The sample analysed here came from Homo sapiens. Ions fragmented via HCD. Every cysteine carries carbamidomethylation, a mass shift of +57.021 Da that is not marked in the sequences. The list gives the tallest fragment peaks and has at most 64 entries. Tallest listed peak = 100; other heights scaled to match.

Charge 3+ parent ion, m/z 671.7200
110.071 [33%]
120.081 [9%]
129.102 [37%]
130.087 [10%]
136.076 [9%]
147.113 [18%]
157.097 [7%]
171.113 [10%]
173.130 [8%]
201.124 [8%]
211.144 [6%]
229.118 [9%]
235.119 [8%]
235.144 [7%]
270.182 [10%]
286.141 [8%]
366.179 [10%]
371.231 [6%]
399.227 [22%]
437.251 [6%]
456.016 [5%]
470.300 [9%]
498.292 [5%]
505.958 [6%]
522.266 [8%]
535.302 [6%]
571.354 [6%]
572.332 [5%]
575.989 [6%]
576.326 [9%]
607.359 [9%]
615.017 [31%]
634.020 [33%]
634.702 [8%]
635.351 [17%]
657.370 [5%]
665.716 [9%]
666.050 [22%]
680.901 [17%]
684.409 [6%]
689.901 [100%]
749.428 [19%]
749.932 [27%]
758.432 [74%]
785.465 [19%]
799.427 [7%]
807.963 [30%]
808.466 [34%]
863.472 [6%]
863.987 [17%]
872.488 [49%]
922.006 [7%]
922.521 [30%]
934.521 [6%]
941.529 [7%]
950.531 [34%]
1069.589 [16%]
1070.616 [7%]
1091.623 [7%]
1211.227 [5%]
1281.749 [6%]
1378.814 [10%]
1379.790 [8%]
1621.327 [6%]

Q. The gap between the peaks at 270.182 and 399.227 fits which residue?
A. Gap 129.045: glutamate (E), residue mass 129.043.

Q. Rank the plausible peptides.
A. LGVEVHPLVFHTNRGPIK, probability 99%

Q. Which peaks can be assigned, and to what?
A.
- 110.071: imm. H
- 120.081: imm. F
- 129.102: y1-H2O
- 130.087: y1-NH3
- 147.113: y1
- 157.097: internal-GV
- 171.113: b2
- 201.124: internal-VE-CO
- 211.144: internal-PL
- 229.118: internal-VE
- 235.119: internal-HP
- 270.182: b3
- 286.141: internal-GVE
- 366.179: internal-EVH
- 371.231: a4
- 399.227: b4
- 470.300: a5
- 498.292: b5
- 535.302: y9(2+)
- 576.326: y10-NH3(2+)
- 607.359: a6
- 615.017: y16(3+)
- 634.020: y17(3+)
- 635.351: b6
- 665.716: prec-H2O(3+)
- 666.050: prec-NH3(3+)
- 680.901: y12-H2O(2+)
- 684.409: y6
- 689.901: y12(2+)
- 749.428: y13-H2O(2+)
- 749.932: y13-H2O(2+) 13C
- 758.432: y13(2+)
- 785.465: y7
- 807.963: y14(2+)
- 808.466: y14(2+) 13C
- 863.472: y15-H2O(2+)
- 872.488: y15(2+)
- 922.521: y8
- 941.529: y17-H2O(2+)
- 950.531: y17(2+)
- 1069.589: y9
- 1091.623: b10
- 1281.749: y11
- 1378.814: y12